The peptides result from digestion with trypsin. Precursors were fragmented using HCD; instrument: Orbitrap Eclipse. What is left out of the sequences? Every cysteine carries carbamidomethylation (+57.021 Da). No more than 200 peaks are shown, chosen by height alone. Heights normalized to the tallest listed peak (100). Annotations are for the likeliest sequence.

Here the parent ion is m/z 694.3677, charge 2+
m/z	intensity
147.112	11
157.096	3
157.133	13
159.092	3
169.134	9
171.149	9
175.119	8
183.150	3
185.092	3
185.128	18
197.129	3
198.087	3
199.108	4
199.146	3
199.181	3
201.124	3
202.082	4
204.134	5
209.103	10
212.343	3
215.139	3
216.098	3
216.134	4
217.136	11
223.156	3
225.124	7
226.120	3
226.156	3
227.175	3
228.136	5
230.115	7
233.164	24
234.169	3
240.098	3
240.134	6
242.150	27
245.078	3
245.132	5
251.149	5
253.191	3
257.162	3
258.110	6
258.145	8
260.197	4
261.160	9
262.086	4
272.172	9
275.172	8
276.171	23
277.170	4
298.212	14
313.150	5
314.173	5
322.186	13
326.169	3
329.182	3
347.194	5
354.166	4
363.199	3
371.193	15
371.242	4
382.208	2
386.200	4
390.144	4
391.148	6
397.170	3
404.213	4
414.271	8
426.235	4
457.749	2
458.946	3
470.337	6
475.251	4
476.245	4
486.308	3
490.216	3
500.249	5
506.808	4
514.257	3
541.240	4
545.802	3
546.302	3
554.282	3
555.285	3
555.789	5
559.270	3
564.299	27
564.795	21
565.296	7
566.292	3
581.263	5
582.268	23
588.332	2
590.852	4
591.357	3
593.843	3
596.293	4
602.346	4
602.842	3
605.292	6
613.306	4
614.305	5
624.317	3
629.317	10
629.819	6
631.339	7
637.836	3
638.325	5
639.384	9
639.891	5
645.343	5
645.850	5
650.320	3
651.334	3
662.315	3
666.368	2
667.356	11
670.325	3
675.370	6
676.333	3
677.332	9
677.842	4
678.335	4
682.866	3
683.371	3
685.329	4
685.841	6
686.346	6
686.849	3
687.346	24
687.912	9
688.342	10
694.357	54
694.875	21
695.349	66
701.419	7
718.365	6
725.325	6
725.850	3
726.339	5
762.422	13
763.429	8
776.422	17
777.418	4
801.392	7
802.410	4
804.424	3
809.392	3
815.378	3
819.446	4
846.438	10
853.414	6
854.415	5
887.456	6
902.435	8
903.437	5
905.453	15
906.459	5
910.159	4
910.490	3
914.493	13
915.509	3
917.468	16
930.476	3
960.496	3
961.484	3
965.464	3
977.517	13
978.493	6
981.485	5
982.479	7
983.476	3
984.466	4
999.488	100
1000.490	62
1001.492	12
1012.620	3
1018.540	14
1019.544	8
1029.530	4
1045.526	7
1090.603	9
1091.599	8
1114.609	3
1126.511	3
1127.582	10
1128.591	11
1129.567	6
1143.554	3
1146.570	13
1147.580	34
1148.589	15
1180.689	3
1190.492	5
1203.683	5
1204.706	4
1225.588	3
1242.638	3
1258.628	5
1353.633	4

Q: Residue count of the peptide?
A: The peptide is 11 residues long.

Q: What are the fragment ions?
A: y1 147.112 | y2 275.172 | y3 404.213 | y5 687.346 | y6 801.392 | y7 902.435 | y8 999.488 | y8²⁺ 500.249 | y9 1127.582 | y9²⁺ 564.299 | y10²⁺ 637.836 | b2 261.160 | b4 486.308 | y2-H2O 257.162 | y2-NH3 258.145 | y3-H2O 386.200 | y5-NH3 670.325 | y8-H2O 981.485 | y9-NH3²⁺ 555.789 | y10-NH3²⁺ 629.317 | b3-H2O 371.242 | a2 233.164 | internal PTN 313.150 | internal PWEQ 541.240 | internal PTNPWE 725.325 | Imm-W 159.092 | a2+i 234.169 | y9²⁺+i 564.795 | y9²⁺+2i 565.296 | y10-NH3²⁺+i 629.819 | y7+i 903.437 | y8+i 1000.490 | y8+2i 1001.492 | y9+i 1128.591

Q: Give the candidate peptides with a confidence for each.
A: LFKPTNPWEQK, firm

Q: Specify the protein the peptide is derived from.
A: ATP synthase F(0) complex subunit 8 (MT-ATP8, P14414), residues 44 to 54.